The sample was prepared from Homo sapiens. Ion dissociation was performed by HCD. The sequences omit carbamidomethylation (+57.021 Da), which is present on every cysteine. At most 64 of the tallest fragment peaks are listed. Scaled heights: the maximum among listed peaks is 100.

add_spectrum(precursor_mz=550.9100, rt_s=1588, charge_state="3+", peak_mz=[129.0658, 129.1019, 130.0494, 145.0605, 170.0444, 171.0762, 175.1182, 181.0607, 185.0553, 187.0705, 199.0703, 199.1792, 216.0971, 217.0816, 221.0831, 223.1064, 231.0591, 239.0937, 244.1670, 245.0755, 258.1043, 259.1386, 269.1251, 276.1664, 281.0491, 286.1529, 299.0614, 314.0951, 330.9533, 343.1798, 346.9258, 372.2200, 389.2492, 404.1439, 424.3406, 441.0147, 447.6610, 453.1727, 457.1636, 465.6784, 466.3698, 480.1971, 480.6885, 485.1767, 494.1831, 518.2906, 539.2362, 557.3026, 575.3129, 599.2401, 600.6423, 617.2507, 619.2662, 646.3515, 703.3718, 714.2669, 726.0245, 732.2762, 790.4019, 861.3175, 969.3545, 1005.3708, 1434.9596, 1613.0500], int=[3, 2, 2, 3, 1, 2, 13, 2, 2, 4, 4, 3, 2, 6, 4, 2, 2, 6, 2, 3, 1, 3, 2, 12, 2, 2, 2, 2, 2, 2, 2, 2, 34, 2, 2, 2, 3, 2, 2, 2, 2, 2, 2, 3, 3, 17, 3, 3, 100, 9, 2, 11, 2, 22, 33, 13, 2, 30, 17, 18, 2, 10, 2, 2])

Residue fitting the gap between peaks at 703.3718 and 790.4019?
The difference is 87.0301, which corresponds to serine (S), residue mass 87.0320.

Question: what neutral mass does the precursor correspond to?
1649.708 Da, where the mass equals 3 times (m/z − 1.00728).

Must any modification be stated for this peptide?
Yes, this peptide has carbamylation on the N-terminus.

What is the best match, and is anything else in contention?
(carb)-NKSEDDESGAGELTR
P(correct): 99%
Other possibilities: nothing close

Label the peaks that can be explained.
129.0658 = internal GA, 145.0605 = internal SG, 175.1182 = y(1), 187.0705 = internal GE, 199.0703 = internal SE-H2O, 216.0971 = internal SGA, 217.0816 = internal SE, 231.0591 = internal DD, 245.0755 = internal ED, 259.1386 = y(2)-NH3, 269.1251 = b(2)-NH3, 276.1664 = y(2), 286.1529 = b(2), 343.1798 = y(7)-H2O^2+, 372.2200 = y(3)-NH3, 389.2492 = y(3), 465.6784 = b(8)-H2O^2+, 494.1831 = b(9)-H2O^2+, 518.2906 = y(4), 557.3026 = y(5)-H2O, 575.3129 = y(5), 599.2401 = b(5)-H2O, 617.2507 = b(5), 646.3515 = y(6), 703.3718 = y(7), 714.2669 = b(6)-H2O, 732.2762 = b(6), 790.4019 = y(8), 861.3175 = b(7), 1005.3708 = b(9)

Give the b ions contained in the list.
b2, b5, b6, b7 and b9.

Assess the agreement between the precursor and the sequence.
Taking 550.9116 as the calculated m/z, the error equals -2.9 ppm.

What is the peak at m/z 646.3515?
The peak at m/z 646.3515 comes from y(6), that is, the last 6 residues (AGELTR), charge 1+.

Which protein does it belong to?
DNA replication licensing factor MCM7 (MCM7, P33993), residues 307 to 321.